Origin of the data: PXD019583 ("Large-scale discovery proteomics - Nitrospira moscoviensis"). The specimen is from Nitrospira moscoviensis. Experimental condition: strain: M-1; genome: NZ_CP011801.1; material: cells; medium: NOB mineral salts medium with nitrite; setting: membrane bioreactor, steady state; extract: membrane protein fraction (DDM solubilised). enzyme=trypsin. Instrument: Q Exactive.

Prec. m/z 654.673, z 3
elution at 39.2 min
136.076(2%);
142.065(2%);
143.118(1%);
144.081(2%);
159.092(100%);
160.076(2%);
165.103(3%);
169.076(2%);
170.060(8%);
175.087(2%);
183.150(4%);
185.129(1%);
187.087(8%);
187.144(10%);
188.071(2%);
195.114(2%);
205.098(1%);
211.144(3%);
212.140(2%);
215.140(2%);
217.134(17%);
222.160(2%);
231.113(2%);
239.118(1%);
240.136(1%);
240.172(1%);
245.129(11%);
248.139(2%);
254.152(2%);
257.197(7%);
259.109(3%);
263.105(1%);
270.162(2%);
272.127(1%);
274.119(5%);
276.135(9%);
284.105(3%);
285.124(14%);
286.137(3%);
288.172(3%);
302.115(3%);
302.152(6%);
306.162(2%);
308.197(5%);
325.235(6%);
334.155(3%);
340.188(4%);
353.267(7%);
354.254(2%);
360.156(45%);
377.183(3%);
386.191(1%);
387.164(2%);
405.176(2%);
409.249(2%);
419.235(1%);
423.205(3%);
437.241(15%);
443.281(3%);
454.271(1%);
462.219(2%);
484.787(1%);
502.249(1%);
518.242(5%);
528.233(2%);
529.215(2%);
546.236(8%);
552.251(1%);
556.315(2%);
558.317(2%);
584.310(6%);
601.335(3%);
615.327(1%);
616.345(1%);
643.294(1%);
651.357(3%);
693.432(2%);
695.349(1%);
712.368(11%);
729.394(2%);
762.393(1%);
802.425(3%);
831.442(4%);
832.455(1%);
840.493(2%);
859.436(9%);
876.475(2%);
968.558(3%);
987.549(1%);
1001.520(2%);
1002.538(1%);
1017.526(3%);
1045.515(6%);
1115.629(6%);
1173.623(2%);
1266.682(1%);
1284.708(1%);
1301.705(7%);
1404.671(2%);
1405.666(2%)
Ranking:
1. KKPPLEFQFWPFDWP (0.99)
PTMs: none
Chemical formula: C101H132N20O21
Theoretical neutral mass: 1960.9876 Da
Intensity explained: 50%
Bonds covered: 8 of 14
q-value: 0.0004
Protein: Outer membrane protein assembly factor BamE domain-containing protein (NITMOv2_0246, A0A0K2G6X8)
Position in protein: 111-125
Species: Nitrospira moscoviensis
Measured neutral mass: 1960.997 Da
Peak annotations: 159.092 -> Imm-W, 240.172 -> b2-NH3, 257.197 -> b2, 302.152 -> y2, 308.197 -> internal-PPL, 340.188 -> internal-PLE, 354.254 -> b3, 360.156 -> internal-PFD, 387.164 -> internal-EFQ-H2O, 405.176 -> internal-EFQ, 423.205 -> internal-FQF, 437.241 -> internal-PPLE, 484.787 -> b8^2, 546.236 -> y4-H2O, 558.317 -> b9^2, 584.310 -> internal-PPLEF, 643.294 -> y5-H2O, 651.357 -> b10^2, 693.432 -> b6, 712.368 -> internal-PPLEFQ, 840.493 -> b7, 968.558 -> b8, 1115.629 -> b9, 1301.705 -> b10